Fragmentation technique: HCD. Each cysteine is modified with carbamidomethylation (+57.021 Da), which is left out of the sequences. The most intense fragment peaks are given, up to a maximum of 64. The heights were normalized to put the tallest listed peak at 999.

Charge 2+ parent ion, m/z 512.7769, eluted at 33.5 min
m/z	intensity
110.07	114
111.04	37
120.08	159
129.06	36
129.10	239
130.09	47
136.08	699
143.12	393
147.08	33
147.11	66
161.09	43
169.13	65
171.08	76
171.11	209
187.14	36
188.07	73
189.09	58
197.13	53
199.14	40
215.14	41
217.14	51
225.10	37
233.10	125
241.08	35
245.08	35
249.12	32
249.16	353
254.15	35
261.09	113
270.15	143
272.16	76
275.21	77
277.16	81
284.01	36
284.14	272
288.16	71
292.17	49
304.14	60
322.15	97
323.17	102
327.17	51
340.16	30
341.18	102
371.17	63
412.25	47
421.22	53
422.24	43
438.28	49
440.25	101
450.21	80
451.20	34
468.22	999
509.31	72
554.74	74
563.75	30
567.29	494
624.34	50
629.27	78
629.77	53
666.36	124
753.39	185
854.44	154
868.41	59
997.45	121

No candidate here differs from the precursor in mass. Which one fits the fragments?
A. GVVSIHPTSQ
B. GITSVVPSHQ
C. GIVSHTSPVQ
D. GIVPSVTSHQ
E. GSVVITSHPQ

Choice B (GITSVVPSHQ). Ion matches (b and y): 1 for A, 10 for B, 3 for C, 5 for D and 2 for E.

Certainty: 99%
Peak annotations:
147.08: y1
284.14: y2
371.17: y3
468.22: y4
567.29: y5
666.36: y6
753.39: y7
854.44: y8
171.11: b2
272.16: b3
450.21: y4-18
451.20: y4-17
254.15: b3-18
341.18: b4-18
440.25: b5-18
143.12: a2
161.09: internal TS-28
169.13: internal VP-28
171.08: internal TS-18
187.14: internal IT-28
189.09: internal TS
197.13: internal VP
199.14: internal VV
215.14: internal IT
225.10: internal SH
270.15: internal TSV-18
288.16: internal TSV
304.14: internal PSH-18
322.15: internal PSH
421.22: internal VPSH
110.07: immonium H